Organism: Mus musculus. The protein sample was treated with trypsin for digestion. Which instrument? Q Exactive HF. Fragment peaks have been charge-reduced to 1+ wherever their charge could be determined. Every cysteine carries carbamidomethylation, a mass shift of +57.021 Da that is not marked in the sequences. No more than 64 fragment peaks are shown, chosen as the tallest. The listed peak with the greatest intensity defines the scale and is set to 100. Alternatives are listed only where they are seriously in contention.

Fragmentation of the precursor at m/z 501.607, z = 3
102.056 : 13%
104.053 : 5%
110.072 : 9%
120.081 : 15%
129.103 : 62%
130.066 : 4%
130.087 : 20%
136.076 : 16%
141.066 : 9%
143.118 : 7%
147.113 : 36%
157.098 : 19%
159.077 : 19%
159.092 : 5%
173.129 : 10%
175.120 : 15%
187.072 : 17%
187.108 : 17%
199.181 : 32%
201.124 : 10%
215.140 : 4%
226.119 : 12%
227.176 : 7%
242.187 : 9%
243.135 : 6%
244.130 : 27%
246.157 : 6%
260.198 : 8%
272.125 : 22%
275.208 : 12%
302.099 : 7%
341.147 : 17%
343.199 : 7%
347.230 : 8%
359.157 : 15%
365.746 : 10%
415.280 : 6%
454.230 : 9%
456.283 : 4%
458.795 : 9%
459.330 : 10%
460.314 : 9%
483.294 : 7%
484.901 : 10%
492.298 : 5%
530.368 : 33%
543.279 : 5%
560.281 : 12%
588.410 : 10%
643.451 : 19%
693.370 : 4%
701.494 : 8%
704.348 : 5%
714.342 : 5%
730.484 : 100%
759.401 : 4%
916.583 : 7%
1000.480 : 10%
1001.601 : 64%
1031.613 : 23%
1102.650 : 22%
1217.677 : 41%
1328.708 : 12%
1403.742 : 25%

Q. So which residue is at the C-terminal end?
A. Lysine (K)

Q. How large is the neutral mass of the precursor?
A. M = (m/z − 1.00728) × 3 = 1501.799 Da.

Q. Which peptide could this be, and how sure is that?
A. VGEN[Deamidated]ADSQIKLSIK
Confidence: 95%
Next best: none in contention

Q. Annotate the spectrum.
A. 147.113 y1 | 260.198 y2 | 347.230 y3 | 460.314 y4 | 588.410 y5 | 701.494 y6 | 415.280 y7++ | 916.583 y8 | 458.795 y8++ | 1031.613 y9 | 1102.650 y10 | 1217.677 y11 | 1403.742 y13 | 157.098 b2 | 130.087 y1-NH3 | 242.187 y2-H2O | 1328.708 y12-H2O | 693.370 y13-H2O++ | 129.103 a2 | 302.099 internal GEN[Deamidated] | 102.056 imm. E

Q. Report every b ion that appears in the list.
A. b2.